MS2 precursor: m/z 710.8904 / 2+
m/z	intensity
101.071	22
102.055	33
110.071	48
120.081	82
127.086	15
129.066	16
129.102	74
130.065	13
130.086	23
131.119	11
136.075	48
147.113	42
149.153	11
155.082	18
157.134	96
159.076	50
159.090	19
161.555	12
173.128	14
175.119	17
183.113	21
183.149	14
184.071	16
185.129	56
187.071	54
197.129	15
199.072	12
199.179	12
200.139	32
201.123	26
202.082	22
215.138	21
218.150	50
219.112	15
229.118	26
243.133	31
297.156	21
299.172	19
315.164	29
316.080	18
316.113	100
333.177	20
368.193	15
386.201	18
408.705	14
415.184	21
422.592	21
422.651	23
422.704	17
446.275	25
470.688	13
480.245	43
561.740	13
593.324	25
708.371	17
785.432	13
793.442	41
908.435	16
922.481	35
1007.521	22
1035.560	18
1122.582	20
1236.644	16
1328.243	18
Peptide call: ALNSLESLLFDAK
Reliability: 0.99
Other contenders: -
Modifications: none
Calculated mass: 1419.7609 Da
Error: +3.7 ppm
Backbone bonds with an ion: 10 of 12
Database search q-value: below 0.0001
Order taken from the database: A1-L2, S7-L8
Interpreted peaks: 147.113 -> y1+; 218.150 -> y2+; 333.177 -> y3+; 480.245 -> y4+; 593.324 -> y5+; 793.442 -> y7+; 922.481 -> y8+; 1035.560 -> y9+; 1122.582 -> y10+; 1236.644 -> y11+; 185.129 -> b2+; 299.172 -> b3+; 386.201 -> b4+; 129.102 -> y1-H2O+; 130.086 -> y1-NH3+; 200.139 -> y2-H2O+; 201.123 -> y2-NH3+; 315.164 -> y3-H2O+; 368.193 -> b4-H2O+; 157.134 -> a2+; 102.055 -> immonium E; 120.081 -> immonium F
Likely also present: DAEVVEAFDWIK, 2+, precursor 711.35. Ions: 187.071 -> b2+; 316.113 -> b3+; 415.184 -> b4+; 446.275 -> y3+; 708.371 -> y5+; 1007.521 -> y8+

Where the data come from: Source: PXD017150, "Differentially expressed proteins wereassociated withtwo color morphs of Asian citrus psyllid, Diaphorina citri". Source species: Diaphorina citri. Proteins were cut into peptides with trypsin. The instrument in this experiment was Q Exactive.